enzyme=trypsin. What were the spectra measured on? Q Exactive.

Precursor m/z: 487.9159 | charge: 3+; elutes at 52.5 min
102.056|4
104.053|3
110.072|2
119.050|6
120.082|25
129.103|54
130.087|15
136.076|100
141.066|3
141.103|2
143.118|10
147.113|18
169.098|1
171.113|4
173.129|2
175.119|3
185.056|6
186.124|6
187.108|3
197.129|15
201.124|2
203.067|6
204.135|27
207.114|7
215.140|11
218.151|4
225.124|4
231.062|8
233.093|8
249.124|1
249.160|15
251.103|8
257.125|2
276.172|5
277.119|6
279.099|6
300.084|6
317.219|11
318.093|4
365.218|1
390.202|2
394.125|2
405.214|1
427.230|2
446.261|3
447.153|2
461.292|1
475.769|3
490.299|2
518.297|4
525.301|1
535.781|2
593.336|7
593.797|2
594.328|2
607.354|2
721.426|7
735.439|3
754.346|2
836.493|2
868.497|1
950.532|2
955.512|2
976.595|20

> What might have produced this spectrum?
LYDDSFKFEIGK
Chance of being right: 0.99

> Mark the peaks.
136.08 → imm Y
129.10 → y1-H2O
204.14 → y2
120.08 → imm F
147.11 → y1
130.09 → y1-NH3
249.16 → a2
317.22 → y3
143.12 → internal IG-CO
231.06 → internal DD
251.10 → internal YD-CO
593.34 → y5
721.43 → y6
279.10 → internal YD
186.12 → y2-H2O
300.08 → internal DDS-H2O
203.07 → internal DS
277.12 → internal FE
185.06 → internal DS-H2O
276.17 → internal FK
318.09 → internal DDS
102.06 → imm E
171.11 → internal IG
518.30 → internal KFEI
187.11 → y2-NH3
446.26 → y4
390.20 → internal FEI
394.13 → internal YDD
535.78 → y9++
405.21 → internal KFE
868.50 → y7
249.12 → internal FE-CO
Looks chimeric with: ELGLVNTKELFAK, 3+, precursor 487.95. Ions: y2 218.15, y3 365.22, y6 735.44, y7 836.49, y8 950.53